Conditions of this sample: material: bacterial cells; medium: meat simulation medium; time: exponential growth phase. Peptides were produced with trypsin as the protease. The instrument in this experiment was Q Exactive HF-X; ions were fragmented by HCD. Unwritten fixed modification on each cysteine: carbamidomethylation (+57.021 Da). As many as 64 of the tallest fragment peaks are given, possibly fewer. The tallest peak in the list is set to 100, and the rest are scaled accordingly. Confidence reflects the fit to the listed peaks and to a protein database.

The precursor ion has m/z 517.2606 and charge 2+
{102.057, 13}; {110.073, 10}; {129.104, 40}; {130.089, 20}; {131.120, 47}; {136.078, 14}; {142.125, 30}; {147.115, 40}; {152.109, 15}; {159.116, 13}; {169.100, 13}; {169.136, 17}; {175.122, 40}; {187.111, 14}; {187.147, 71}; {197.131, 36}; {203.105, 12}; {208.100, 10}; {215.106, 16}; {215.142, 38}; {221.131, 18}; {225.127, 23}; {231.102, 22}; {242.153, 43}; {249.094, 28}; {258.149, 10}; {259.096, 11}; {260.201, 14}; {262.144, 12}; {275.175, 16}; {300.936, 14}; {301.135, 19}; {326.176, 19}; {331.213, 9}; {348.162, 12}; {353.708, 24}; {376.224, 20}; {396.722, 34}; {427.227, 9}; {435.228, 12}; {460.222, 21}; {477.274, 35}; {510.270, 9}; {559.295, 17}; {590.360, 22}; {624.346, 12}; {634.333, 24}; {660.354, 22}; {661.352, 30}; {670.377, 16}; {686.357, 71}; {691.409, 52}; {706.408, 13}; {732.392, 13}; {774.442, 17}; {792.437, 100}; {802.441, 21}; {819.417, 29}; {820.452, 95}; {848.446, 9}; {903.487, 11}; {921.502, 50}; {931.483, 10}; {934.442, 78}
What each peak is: 147.12 y1, 260.20 y2, 634.33 y5, 819.42 y7, 934.44 y8, 215.11 b2, 129.10 y1-H2O, 130.09 y1-NH3, 187.11 a2
Plausible peptides:
1. VN[Deamidated]GQCDVLK: 0.85
Modified residues: deamidation on N2; Theoretical neutral mass: 1032.4910 Da; Precursor mass error: +15.1 ppm; Share of listed intensity explained: 17%; Bonds covered: 5 of 8; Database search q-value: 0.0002; Observed mass: 1032.507 Da